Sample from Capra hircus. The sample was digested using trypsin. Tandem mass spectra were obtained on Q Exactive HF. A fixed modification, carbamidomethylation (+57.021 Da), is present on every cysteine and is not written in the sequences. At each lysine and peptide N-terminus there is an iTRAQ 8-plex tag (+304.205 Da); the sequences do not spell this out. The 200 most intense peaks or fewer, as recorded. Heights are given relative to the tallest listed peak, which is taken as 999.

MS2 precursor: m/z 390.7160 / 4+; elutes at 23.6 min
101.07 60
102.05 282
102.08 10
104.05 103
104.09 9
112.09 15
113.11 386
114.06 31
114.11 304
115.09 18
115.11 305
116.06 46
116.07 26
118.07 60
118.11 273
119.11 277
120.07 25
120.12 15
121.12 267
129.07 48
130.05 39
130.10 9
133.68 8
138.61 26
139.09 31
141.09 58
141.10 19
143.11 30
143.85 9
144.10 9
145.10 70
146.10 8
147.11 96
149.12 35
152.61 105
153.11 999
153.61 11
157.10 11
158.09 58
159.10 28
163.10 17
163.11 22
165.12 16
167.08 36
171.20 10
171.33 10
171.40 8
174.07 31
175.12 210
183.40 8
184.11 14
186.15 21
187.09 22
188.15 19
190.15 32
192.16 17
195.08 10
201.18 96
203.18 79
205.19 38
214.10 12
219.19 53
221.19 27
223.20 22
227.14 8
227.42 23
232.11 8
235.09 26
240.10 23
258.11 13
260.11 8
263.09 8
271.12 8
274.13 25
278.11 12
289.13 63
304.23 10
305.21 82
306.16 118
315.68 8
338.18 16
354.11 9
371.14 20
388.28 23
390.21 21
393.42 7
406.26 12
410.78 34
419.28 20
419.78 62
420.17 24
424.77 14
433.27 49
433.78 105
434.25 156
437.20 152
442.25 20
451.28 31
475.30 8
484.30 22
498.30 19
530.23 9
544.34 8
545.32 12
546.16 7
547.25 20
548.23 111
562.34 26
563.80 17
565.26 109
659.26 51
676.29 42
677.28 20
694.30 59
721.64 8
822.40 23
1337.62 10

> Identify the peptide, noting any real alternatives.
EKEQMMR (secure, 99%)

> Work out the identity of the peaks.
imm Q at 101.07 | imm E at 102.05 | imm M at 104.05 | imm R-NH3 at 112.09 | tag reporter at 113.11 | tag reporter at 114.11 | tag reporter at 115.11 | tag reporter at 118.11 | tag reporter at 119.11 | tag reporter at 120.12 | tag reporter at 121.12 | y1-NH3 at 158.09 | y1 at 175.12 | y2-NH3 at 289.13 | y2 at 306.16 | a1 at 406.26 | y3-NH3 at 420.17 | b2-H2O^2+ at 424.77 | b2^2+ at 433.78 | b1 at 434.25 | y3 at 437.20 | b3^2+ at 498.30 | y4-NH3 at 548.23 | y6^2+ at 563.80 | y4 at 565.26 | y5-H2O at 676.29 | y5-NH3 at 677.28 | y5 at 694.30